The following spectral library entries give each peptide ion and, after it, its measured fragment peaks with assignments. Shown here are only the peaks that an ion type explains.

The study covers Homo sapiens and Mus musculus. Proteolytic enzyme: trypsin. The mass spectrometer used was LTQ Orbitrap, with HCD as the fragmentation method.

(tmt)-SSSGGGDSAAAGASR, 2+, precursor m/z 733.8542
112.087	6	imm. R-NH3
158.092	18	y1-NH3
159.076	5	internal SA
175.119	42	y1
200.103	9	internal AAG
230.170	72	whole tag
245.124	23	y2-NH3
262.151	8	y2
287.098	5	internal GGGD
289.207	18	a1
316.161	8	y3-NH3
317.202	27	b1
373.183	10	y4-NH3
376.239	12	a2
390.209	11	y4
404.234	16	b2
444.220	7	y5-NH3
461.247	10	y5
463.271	10	a3
491.266	14	b3
532.283	8	y6
548.287	12	b4
603.320	11	y7
605.309	14	b5
662.329	13	b6
672.342	11	y8-H2O
690.352	100	y8
724.848	11	parent-H2O++
777.356	61	b7
836.393	6	a8
846.378	22	b8-H2O
862.400	5	y10
864.388	33	b8
907.430	15	a9
919.421	7	y11
935.425	31	b9
976.444	15	y12
978.468	7	a10
1006.462	22	b10
1063.474	16	y13
1077.499	11	b11
1134.520	9	b12
1150.507	19	y14
Assignment confidence: 0.99

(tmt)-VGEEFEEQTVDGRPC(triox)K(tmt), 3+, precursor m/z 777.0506
112.087	5	imm. R-NH3
120.080	8	imm. F
214.129	6	internal GR
230.170	54	whole tag
277.118	3	internal EF
301.243	8	a1
329.156	7	internal DGR
329.238	8	b1
376.275	100	y1
386.259	4	b2
487.307	5	a3
509.259	3	y2-H2O
515.302	14	b3
527.269	10	y2
616.349	8	a4
624.322	8	y3
644.344	30	b4
763.416	6	a5
791.412	15	b5
837.444	4	y5
853.411	5	b13++
892.460	7	a6
920.454	19	b6
952.471	4	y6
1021.502	4	a7
1049.496	13	b7
1149.559	3	a8
1177.554	7	b8
1260.591	3	b9-H2O
1278.603	3	b9
1492.696	4	b11
Assignment confidence: 0.90

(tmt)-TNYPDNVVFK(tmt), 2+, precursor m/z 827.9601
136.075	3	imm. Y
213.087	6	internal PD
230.170	100	whole tag
303.222	12	a1
327.129	20	internal PDN
331.217	25	b1
376.275	36	y1
417.265	13	a2
426.197	13	internal PDNV
427.250	5	b2-H2O
445.260	46	b2
523.343	42	y2
525.266	4	internal PDNVV
580.328	47	a3
608.323	32	b3
622.411	25	y3
721.479	5	y4
803.373	3	b5-NH3
819.448	4	parent-NH3++
820.402	25	b5
835.522	14	y5
906.449	5	a6
917.419	4	b6-NH3
934.445	31	b6
950.550	4	y6
1005.517	9	a7
1033.514	15	b7
1047.601	22	y7
1132.581	5	b8
1210.663	4	y8
Assignment confidence: 0.99

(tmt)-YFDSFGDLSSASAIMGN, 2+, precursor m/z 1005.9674
120.081	10	imm. F
133.061	7	y1
157.060	2	internal SS-H2O
159.076	3	internal SA
173.055	7	y2-NH3
175.071	3	internal SS
183.113	2	internal LS-H2O
189.069	4	internal MG
190.082	10	y2
201.123	3	internal LS
230.170	12	whole tag
272.160	2	internal SAI
320.124	10	internal FGD
321.122	5	y3
365.239	4	a1
393.234	14	b1
512.307	4	a2
540.302	14	b2
655.328	54	b3
714.365	2	a4
724.350	9	b4-H2O
742.360	35	b4
861.433	4	a5
871.417	3	b5-H2O
889.428	13	b5
946.450	9	b6
1043.466	6	b7-H2O
1061.476	100	b7
1146.565	3	a8
1174.560	14	b8
1233.595	2	a9
1243.579	5	b9-H2O
1261.591	7	b9
1330.612	4	b10-H2O
1348.622	2	b10
1488.680	2	b12-H2O
1506.691	2	b12
Assignment confidence: 0.99